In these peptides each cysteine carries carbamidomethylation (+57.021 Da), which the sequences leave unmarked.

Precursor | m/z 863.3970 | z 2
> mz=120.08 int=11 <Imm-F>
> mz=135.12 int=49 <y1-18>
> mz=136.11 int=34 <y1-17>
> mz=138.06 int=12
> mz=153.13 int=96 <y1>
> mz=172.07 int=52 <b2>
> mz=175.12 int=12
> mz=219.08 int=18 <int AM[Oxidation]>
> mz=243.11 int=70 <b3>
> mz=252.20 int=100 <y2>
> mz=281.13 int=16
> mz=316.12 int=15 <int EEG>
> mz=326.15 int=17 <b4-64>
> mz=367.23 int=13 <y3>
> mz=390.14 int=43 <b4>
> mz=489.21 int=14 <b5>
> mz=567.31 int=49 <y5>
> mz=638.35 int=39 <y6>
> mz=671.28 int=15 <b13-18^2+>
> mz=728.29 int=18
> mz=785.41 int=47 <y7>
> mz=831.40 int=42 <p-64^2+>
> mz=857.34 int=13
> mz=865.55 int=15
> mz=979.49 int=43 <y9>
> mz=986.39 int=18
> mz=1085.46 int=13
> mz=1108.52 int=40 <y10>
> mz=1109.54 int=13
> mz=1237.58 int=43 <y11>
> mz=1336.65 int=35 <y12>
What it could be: {"GNAM[Oxidation]VEEGHFAAEDVK[Label:13C(6)]": "near certain, 99%"}
Modifications: oxidation on M4 and a heavy SILAC label on K16; Formula: C66[13C]6H110N20O27S; Monoisotopic mass: 1724.7771 Da; Mass error: +1.3 ppm; Source protein: Spectrin alpha chain, non-erythrocytic 1 (Sptan1, P16546); Position in protein: 847-862; Precursor neutral mass: 1724.779 Da

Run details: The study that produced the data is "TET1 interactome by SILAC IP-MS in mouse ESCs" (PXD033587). Source organism: Mus musculus. The study asks whether TET1 has catalytic activity-independent functions at bivalent genes in mouse embryonic stem cells by mapping its protein interactome. FLAG-tagged TET1 immunoprecipitates were compared with empty-vector immunoprecipitates by SILAC, in two label-swapped biological replicates. Experimental condition: material: embryonic stem cells; silac mix: Tet1 FLAG IP (light) vs empty vector IP (heavy). Proteolysis: trypsin. The instrument in this experiment was LTQ Orbitrap Velos; ions were fragmented by HCD.